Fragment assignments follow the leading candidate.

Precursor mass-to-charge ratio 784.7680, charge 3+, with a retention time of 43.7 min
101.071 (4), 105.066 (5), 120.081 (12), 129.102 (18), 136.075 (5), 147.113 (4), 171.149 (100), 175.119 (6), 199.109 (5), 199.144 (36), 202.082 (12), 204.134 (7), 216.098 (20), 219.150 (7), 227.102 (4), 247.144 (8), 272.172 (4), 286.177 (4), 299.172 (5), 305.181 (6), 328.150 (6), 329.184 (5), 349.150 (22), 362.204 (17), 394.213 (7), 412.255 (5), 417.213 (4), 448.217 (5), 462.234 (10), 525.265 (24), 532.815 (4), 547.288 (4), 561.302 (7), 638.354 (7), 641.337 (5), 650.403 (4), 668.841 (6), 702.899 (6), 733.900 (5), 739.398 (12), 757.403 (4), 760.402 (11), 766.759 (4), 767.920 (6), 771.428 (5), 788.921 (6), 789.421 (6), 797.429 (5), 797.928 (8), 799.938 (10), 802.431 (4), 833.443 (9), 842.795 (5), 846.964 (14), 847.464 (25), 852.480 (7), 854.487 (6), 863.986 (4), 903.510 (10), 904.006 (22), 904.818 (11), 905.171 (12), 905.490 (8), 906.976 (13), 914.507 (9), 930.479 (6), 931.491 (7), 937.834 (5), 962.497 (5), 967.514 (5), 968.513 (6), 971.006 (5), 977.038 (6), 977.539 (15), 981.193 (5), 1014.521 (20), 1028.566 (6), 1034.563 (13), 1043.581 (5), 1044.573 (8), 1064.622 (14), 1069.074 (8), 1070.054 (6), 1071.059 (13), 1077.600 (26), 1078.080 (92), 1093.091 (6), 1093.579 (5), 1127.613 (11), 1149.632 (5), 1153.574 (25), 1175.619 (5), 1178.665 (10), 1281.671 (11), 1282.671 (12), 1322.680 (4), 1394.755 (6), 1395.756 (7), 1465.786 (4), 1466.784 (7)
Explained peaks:
ion	m/z
y1	147.113
y2	204.134
y3	305.181
y4	362.204
y5	525.265
y6	638.354
y7	739.398
y8	852.480
y9	967.514
y11	1153.574
y12	1281.671
y12^2+	641.337
y13	1394.755
y14	1465.786
y15^2+	797.429
y16^2+	846.964
y17^2+	903.510
y18^2+	977.038
b2	199.144
b3	286.177
b5	547.288
b17^2+	914.507
y1-H2O	129.102
y15-NH3^2+	788.921
y18-NH3^2+	968.513
y20-NH3^2+	1069.074
a2	171.149
int GTG	216.098
int VQA	299.172
int SNF	349.150
int IVQA	412.255
int VSNF	448.217
int SNFI	462.234
immonium Q	101.071
immonium F	120.081
immonium Y	136.075
y15-NH3^2+ isotope	789.421
y15^2+ isotope	797.928
y16^2+ isotope	847.464
y12 isotope	1282.671
y13 isotope	1395.756
y14 isotope	1466.784
Best match: VVSNFIVQALKGEDITIYGTGK
Chance of being right: 99%
Modifications: none; Chemical formula: C107H174N26O33; Mass error: +3.6 ppm; Explained intensity: 49%; Protein's organism: Akkermansia muciniphila; Precursor neutral mass: 2351.282 Da; Order not shown by the fragments: G12-E13

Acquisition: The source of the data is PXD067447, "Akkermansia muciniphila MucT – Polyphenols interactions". Species sampled: Akkermansia muciniphila ATCC BAA-835. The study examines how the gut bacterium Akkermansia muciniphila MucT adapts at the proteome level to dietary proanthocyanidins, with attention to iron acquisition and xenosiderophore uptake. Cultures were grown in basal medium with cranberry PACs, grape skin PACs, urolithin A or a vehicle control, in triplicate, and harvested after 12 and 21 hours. Recorded for this sample: strain: MucT (ATCC BAA-835); material: cells; medium: basal medium; treatment: vehicle control; time: 21 h. enzyme=trypsin. Fragmentation: HCD; instrument: Orbitrap Exploris 480.